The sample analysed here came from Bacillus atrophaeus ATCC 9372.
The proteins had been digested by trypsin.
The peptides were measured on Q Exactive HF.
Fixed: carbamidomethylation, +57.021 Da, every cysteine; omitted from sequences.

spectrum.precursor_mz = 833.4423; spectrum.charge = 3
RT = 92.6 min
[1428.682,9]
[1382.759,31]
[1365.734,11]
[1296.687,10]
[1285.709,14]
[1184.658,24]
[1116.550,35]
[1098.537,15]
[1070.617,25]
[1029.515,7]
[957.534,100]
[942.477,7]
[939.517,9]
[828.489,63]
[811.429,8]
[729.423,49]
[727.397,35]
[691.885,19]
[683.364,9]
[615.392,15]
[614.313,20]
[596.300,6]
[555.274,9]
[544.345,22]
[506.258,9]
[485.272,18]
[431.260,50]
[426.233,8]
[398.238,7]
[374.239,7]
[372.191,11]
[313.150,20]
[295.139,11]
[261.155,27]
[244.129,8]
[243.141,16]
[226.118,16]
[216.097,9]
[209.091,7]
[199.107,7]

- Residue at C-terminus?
  Lysine, K.

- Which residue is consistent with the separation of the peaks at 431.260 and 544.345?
  The residue matching the gap of 113.085 is leucine or isoleucine (L/I), residue mass 113.084.

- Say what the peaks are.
  957.534 -> y9; 828.489 -> y8; 431.260 -> y4; 729.423 -> y7; 727.397 -> b6; 1116.550 -> b10; 1382.759 -> y13; 261.155 -> y2; 1070.617 -> y10; 1184.658 -> y11; 544.345 -> y5; 614.313 -> b5; 313.150 -> int(PTN); 691.885 -> y13++; 485.272 -> b4; 226.118 -> b2-NH3; 243.141 -> b2; 1098.537 -> b10-H2O; 1285.709 -> y12; 372.191 -> b3; 295.139 -> int(PTN-H2O); 1365.734 -> y13-NH3; 555.274 -> int(PTNIE); 216.097 -> int(TN); 683.364 -> y13-NH3++; 939.517 -> y9-H2O; 506.258 -> b9-H2O++; 1428.682 -> b13; 426.233 -> int(PTNI); 244.129 -> y2-NH3; 374.239 -> y3; 942.477 -> b8; 199.107 -> int(PT); 398.238 -> int(VNAL); 1029.515 -> b9; 596.300 -> b5-H2O

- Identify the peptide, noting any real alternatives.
  NKELEITNSSPTNIEVNALGINK
Reliability: firm

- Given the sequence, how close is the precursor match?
  The calculated m/z equals 833.4414; accordingly, the error equals +1.1 ppm.

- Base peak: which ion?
  m/z: 957.534 | Ion: y9 | Description: the last 9 residues (EVNALGINK), charge 1+

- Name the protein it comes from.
  Phosphoglycolate phosphatase (BATR1942_20735, A0ABM5M4H1), residues 155 to 177.

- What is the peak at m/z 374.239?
  The m/z 374.239 peak is y3, meaning the last 3 residues (INK), charge 1+.